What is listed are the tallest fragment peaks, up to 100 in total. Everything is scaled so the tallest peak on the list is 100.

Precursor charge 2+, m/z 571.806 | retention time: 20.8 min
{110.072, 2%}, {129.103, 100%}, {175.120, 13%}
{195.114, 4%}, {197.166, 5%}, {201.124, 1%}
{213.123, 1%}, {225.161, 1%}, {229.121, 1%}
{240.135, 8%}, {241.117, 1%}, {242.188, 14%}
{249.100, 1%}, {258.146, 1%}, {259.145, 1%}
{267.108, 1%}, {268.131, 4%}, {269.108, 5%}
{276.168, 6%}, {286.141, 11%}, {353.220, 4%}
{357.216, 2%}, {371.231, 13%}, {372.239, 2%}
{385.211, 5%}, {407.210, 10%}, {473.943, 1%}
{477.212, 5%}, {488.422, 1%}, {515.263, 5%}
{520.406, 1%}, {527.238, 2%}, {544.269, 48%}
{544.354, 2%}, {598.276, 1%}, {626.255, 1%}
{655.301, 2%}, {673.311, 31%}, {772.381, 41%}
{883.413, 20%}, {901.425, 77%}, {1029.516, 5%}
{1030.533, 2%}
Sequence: IKEVEHMTR [99%]
Modifications: none
Elemental formula: C48H83N15O15S
Calculated mass: 1141.5914 Da
Source protein: Leucine-rich repeat-containing protein 45 (LRRC45, Q96CN5)
Position in protein: 434-442
Species: Homo sapiens
Labelled peaks:
110.072  Imm-H
175.120  y1
201.124  EV-CO internal
225.161  b2-NH3
229.121  EV internal
240.135  KE-H2O internal
242.188  b2
249.100  EH-H2O internal
258.146  KE internal
267.108  EH internal
269.108  HM internal
276.168  y2
353.220  b3-H2O
357.216  KEV internal
371.231  b3
407.210  y3
515.263  y8++
527.238  y4-NH3
544.269  y4
655.301  y5-H2O
673.311  y5
772.381  y6
883.413  y7-H2O
901.425  y7
1029.516  y8

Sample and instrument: The sample under study is from Homo sapiens. The digestion used trypsin. Dissociation method: HCD.